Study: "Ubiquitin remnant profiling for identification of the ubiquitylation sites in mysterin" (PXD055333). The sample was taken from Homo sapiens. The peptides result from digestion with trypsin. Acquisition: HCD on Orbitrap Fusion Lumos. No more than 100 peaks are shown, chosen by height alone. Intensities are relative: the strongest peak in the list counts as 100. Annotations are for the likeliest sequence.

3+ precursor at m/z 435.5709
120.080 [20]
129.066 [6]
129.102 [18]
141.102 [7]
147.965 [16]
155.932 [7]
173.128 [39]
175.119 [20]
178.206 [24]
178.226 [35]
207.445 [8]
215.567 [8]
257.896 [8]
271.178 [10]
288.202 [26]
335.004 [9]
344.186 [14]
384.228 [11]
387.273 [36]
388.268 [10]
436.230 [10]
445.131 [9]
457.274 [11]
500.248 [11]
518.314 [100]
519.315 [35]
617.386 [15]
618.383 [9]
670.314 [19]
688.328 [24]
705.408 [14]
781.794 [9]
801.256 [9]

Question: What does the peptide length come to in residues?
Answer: Residues: 10.

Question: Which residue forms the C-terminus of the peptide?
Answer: It is arginine (R).

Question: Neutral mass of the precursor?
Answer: By the relation M = (m/z − 1.00728) × 3, M is 1303.691 Da.

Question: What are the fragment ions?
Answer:
- 175.12: y1
- 288.20: y2
- 387.27: y3
- 518.31: y4
- 617.39: y5
- 500.25: b3
- 688.33: b5
- 271.18: y2-NH3
- 670.31: b5-H2O
- 519.32: y4 iso1

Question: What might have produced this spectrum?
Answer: K[GG]QESTVMVLR (99%)

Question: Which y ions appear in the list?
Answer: y1, y2, y3, y4 and y5.

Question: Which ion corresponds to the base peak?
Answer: m/z 518.314 is labelled y4, which refers to the last 4 residues (MVLR), charge 1+.

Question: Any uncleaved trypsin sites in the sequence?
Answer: Missed cleavages: none.

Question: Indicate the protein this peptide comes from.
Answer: Poly(U)-binding-splicing factor PUF60 (PUF60, Q9UHX1), residues 458 to 467.